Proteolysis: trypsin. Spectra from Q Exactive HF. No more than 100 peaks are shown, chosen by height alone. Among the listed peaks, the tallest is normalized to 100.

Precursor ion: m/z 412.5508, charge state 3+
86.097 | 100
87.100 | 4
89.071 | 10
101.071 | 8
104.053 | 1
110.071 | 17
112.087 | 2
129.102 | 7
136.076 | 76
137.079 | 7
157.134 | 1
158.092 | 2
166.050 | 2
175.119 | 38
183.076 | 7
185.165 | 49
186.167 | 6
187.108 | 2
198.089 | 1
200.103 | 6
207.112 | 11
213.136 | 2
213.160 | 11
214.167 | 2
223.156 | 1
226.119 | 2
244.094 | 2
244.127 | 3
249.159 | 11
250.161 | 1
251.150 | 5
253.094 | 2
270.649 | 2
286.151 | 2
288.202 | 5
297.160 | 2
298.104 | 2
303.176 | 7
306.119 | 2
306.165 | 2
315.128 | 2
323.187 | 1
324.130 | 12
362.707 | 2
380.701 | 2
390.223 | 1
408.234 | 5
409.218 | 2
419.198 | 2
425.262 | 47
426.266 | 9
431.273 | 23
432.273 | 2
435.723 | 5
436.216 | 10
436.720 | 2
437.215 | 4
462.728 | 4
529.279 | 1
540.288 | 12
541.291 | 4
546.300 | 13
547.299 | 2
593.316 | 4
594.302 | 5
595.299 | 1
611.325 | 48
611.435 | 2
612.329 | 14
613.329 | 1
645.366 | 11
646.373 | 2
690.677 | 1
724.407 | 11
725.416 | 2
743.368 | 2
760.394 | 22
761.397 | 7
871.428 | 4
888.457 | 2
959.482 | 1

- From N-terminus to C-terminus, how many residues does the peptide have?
  A total of 10 residues.

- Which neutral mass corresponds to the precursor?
  Take the m/z, subtract 1.00728, multiply what remains by 3, and you get 1234.631 Da.

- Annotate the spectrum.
  175.119 -> y1, 303.176 -> y2, 431.273 -> y3, 546.300 -> y4, 645.366 -> y5, 323.187 -> y5²⁺, 760.394 -> y6, 380.701 -> y6²⁺, 888.457 -> y7, 959.482 -> y8, 158.092 -> y1-NH3, 286.151 -> y2-NH3, 529.279 -> y4-NH3, 743.368 -> y6-NH3, 871.428 -> y7-NH3, 435.723 -> y7-H2O²⁺, 436.216 -> y7-NH3²⁺, 249.159 -> a2, 200.103 -> int AQ, 244.094 -> int QD, 244.127 -> int DK, 315.128 -> int AQD, 86.097 -> immonium L/I, 101.071 -> immonium Q, 112.087 -> immonium R-NH3, 136.076 -> immonium Y, 87.100 -> immonium L/I 13C, 137.079 -> immonium Y 13C, 250.161 -> a2 13C, 432.273 -> y3 13C, 436.720 -> y7-NH3²⁺ 13C, 547.299 -> y4 13C, 646.373 -> y5 13C, 761.397 -> y6 13C

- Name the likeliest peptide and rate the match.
  * LYAQDVDKQR (99%)

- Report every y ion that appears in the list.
  y1, y2, y3, y4, y5, y6, y7 and y8.

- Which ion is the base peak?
  That's immonium L/I at m/z 86.097, in other words the immonium ion of leucine or isoleucine.

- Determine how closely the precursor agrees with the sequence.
  The theoretical m/z is 412.5508, which gives an error of 0.0 ppm.

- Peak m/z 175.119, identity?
  The ion observed at m/z 175.119 is y1. It represents the last residue (R), charge 1+.